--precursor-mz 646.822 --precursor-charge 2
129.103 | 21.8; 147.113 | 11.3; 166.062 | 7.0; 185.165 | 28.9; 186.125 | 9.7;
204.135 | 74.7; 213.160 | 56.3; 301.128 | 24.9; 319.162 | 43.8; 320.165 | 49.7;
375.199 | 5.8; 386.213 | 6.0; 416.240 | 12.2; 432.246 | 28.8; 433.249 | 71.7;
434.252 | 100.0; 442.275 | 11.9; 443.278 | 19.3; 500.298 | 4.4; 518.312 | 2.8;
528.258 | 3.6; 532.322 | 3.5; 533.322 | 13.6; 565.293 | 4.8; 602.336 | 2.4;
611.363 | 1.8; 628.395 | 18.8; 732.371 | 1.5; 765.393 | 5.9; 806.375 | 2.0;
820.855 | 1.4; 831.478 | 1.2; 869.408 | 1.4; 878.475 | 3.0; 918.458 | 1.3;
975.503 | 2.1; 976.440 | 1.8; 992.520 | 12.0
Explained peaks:
mz,ion
301.128,b2
129.103,y1-18
992.520,y8
147.113,y1
765.393,y6
375.199,y3
565.293,y9^2+
528.258,b4
878.475,y7
602.336,y5
975.503,y8-17
918.458,b7
Top hit: YHNIYNINNK
Assignment confidence: 90%
Formula: C58H85N17O17
Calculated mass: 1291.6309 Da
Share of listed intensity explained: 15%
Observed mass: 1291.629 Da

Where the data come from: The biological source of the sample is Plasmodium falciparum 3D7. Enzyme: trypsin. The peptide ions were fragmented by HCD; the mass spectrometer was Q Exactive HF-X.